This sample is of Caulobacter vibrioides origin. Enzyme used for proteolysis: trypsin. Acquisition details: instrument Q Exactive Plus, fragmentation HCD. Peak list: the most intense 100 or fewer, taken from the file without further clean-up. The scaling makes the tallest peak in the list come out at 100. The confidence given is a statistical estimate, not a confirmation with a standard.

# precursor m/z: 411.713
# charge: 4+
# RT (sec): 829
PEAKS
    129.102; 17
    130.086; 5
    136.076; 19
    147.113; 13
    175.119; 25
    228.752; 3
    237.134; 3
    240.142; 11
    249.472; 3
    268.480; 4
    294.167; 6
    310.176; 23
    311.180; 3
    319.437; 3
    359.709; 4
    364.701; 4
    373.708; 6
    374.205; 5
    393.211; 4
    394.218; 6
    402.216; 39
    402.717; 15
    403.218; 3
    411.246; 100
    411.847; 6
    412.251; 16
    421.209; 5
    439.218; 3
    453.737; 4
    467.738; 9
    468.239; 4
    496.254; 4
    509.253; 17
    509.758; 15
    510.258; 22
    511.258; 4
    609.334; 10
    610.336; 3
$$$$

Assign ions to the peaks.
147.11: y1 | 310.18: y2 | 439.22: y3 | 510.26: y4 | 421.21: y7(2+) | 294.17: b2 | 373.71: b6(2+) | 249.47: b6(3+) | 402.22: b7(2+) | 268.48: b7(3+) | 467.74: b8(2+) | 129.10: y1-H2O | 130.09: y1-NH3 | 364.70: b6-H2O(2+) | 393.21: b7-H2O(2+) | 509.25: b9-H2O(2+) | 136.08: immonium Y | 311.18: y2+i | 402.72: b7(2+)+i | 403.22: b7(2+)+2i | 468.24: b8(2+)+i | 509.76: b9-H2O(2+)+i | 511.26: y4+i

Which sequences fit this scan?
RHLTTHGMTVAEYK (0.99)

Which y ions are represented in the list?
y1, y2, y3, y4 and y7.

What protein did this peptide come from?
ROS/MUCR transcriptional regulator MucR1 (mucR1, A0A0H3C569), residues 85 to 98.

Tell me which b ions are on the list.
b2, b6, b7 and b8.